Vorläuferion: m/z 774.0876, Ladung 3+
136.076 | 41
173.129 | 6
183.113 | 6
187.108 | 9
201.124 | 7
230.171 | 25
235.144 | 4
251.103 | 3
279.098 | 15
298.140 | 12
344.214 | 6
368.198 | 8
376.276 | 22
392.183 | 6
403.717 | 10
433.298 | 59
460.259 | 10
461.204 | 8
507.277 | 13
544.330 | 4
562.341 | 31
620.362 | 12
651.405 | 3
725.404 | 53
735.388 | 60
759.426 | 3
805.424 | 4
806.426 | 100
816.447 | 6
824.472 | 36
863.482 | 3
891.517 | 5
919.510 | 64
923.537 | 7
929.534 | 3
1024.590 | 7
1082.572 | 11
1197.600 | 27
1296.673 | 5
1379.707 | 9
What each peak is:
  376.28 y1 +K(tmt)
  433.30 y2 +G
  562.34 y3 +E
  725.40 y4 +Y
  824.47 y5 +V
  923.54 y6 +V
  1024.59 y7 +T
  344.21 b1 +(tmt)-N
  507.28 b2 +Y
  620.36 b3 +L
  735.39 b4 +D
  806.43 b5 +A
  919.51 b6 +I
  1082.57 b7 +Y
  1197.60 b8 +D
  1296.67 b9 +V
  544.33 y3-H2O
  1379.71 b10-H2O
  891.52 a6
  173.13 internal VT-CO
  183.11 internal VT-H2O
  201.12 internal VT
  251.10 internal YD-CO
  279.10 internal YD
  392.18 internal YLD
  136.08 imm. Y
  230.17 tag ion
Proposed sequence: (tmt)-NYLDAIYDVTVVYEGK(tmt) (prob. 99%)
Modified residues: a TMT 6/10/11-plex tag on the N-terminus and a TMT 6/10/11-plex tag on K16; Molecular formula: C102[13C]8H168N20[15N]2O32; Calculated monoisotopic mass: 2319.2404 Da; Precursor error: +0.2 ppm; Intensity explained: 88%; Bonds covered: 15 of 15; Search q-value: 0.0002; Protein match: 1-acyl-sn-glycerol-3-phosphate acyltransferase epsilon (AGPAT5, Q9NUQ2)

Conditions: The sample material stems from Homo sapiens. Sample details: material: lung tissue; clinical group: never-smoker lung adenocarcinoma without EGFR or ALK alteration; extract: tryptic peptides, high-pH reversed-phase fraction, global proteome; fraction: 21. Enzyme used for proteolysis: trypsin. For these measurements the instrument was Q Exactive and fragmentation was done by HCD.